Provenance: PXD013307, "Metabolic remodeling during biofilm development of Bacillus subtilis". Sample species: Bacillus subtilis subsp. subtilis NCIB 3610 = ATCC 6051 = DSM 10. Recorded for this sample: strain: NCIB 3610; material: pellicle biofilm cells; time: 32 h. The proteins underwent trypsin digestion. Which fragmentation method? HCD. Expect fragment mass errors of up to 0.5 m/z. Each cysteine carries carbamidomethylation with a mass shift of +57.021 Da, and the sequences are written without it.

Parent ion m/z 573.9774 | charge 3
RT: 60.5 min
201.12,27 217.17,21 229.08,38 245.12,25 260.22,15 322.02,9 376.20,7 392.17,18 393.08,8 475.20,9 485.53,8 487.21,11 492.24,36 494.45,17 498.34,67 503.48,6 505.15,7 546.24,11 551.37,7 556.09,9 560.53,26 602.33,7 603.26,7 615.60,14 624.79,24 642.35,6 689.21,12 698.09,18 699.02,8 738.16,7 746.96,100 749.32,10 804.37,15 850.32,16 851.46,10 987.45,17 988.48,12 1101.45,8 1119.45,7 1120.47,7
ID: IDPFFLHTFDNIIK
Assignment confidence: 0.99
Modifications: none; Chemical formula: C84H122N18O21; Theoretical neutral mass: 1718.9032 Da; Share of listed intensity explained: 50%; Bond coverage: 10 of 13; Protein: Carbamoyl phosphate synthase arginine-specific large chain (carB, P18185); Protein positions: 454-467
Fragment assignments:
  260.22 y2
  487.21 y4
  602.33 y5
  749.32 y6
  850.32 y7
  987.45 y8
  494.45 y8^2
  624.79 y10^2
  698.09 y11^2
  498.34 y12^3
  804.37 y13^2
  229.08 b2
  603.26 b5-NH3
  201.12 a2
  492.24 y12-H2O^3 or y12-NH3^3
  851.46 y7+i
  988.48 y8+i